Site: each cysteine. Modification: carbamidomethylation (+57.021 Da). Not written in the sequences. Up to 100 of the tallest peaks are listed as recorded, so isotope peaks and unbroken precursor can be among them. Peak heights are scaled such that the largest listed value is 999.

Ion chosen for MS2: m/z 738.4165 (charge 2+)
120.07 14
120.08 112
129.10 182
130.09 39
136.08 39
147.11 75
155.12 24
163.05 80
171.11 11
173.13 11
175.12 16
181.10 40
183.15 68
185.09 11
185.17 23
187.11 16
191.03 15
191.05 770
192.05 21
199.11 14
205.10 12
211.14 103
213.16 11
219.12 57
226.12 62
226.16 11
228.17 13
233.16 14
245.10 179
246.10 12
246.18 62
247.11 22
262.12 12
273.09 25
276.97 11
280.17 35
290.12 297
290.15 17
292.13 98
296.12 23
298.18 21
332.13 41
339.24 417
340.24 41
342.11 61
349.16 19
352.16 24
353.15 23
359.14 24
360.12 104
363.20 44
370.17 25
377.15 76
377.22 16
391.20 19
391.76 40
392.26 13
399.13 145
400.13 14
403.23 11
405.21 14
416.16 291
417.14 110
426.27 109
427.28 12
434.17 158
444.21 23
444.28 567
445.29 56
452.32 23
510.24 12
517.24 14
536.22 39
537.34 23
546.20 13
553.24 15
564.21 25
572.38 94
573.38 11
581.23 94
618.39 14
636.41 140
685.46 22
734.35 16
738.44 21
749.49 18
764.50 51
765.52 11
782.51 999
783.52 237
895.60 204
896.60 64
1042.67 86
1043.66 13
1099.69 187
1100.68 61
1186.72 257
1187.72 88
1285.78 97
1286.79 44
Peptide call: [Carbamyl]-M[Oxidation]VSGFIPLKPTVK 90%
Precursor error: -2.3 ppm
Share of listed intensity explained: 84%
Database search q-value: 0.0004
Measured neutral mass: 1474.818 Da
Residues whose order the peaks leave open: P10-T11
Assigned peaks: imm. F (120.08), y1-H2O (129.10), y1-NH3 (130.09), y1 (147.11), a1 (163.05), internal PT-CO (171.11), internal PT-H2O (181.10), internal IP-CO (183.15), internal VS (187.11), b1 (191.05), b1 iso1 (192.05), internal PT (199.11), internal GF (205.10), internal IP (211.14), b2-CH4SO (226.12), internal KP (226.16), y2-H2O (228.17), y2 (246.18), a2 (262.12), internal PTV-H2O (280.17), b2 (290.12), internal SGF (292.13), internal PTV (298.18), internal PLK (339.24), internal PLK iso1 (340.24), a3 (349.16), b3-H2O (359.14), b4-CH4SO (370.17), b3 (377.15), internal VSGF (391.20), y7^2 (391.76), y7^2 iso1 (392.26), internal SGFI (405.21), b4-H2O (416.16), y4-H2O (426.27), y4-H2O iso1 (427.28), b4 (434.17), y4 (444.28), y4 iso1 (445.29), internal IPLK (452.32), b5-CH4SO (517.24), internal PLKPT (537.34), a5 (553.24), y5 (572.38), y5 iso1 (573.38), b5 (581.23), internal PLKPTV (636.41), y6 (685.46), y7-H2O (764.50), y7 (782.51), y7 iso1 (783.52), y8 (895.60), y8 iso1 (896.60), y9 (1042.67), y9 iso1 (1043.66), y10 (1099.69), y10 iso1 (1100.68), y11 (1186.72), y11 iso1 (1187.72), y12 (1285.78), y12 iso1 (1286.79)

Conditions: The sample was taken from Homo sapiens. The sample: material: serum; clinical group: HLA-conferred type 1 diabetes risk. Peptides were generated by digestion with trypsin. MS instrument: Q Exactive HF | fragmentation: HCD.